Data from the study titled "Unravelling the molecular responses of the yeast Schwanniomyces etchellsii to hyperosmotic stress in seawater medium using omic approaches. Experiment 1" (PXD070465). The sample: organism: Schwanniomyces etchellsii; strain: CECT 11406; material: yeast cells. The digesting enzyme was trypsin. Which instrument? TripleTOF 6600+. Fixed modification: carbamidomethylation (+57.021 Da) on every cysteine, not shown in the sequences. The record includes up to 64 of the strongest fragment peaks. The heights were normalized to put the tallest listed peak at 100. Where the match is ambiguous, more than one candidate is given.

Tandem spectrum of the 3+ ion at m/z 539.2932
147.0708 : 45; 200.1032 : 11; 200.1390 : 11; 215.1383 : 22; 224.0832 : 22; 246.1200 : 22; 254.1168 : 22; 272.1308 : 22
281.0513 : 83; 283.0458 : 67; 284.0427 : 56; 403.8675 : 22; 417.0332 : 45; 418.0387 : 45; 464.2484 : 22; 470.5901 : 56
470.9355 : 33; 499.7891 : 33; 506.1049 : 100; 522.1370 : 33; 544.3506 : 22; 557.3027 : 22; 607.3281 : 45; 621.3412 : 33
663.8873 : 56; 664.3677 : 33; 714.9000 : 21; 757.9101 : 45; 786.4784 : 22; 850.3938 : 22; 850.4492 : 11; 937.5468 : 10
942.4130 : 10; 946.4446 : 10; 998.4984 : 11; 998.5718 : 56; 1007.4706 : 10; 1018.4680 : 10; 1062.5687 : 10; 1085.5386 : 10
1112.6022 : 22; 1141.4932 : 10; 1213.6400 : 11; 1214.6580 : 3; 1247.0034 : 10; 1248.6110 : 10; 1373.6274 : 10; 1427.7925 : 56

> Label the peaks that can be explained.
544.3506 y5; 786.4784 y7; 998.5718 y9; 499.7891 y9^2+; 1112.6022 y10; 1213.6400 y11; 607.3281 y11^2+; 1427.7925 y13; 757.9101 y14^2+; 942.4130 b9-17

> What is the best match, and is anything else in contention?
TSTITNPDELAAVRK
Chance of being right: 0.99

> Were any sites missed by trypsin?
It contains 1, located after R14.

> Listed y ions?
y5, y7, y9, y10, y11, y13 and y14.

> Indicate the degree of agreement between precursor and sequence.
The m/z should be 539.2932 in theory, so the error is 0.0 ppm.

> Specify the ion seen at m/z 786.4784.
For m/z 786.4784, the assignment is y7: the last 7 residues (ELAAVRK), charge 1+.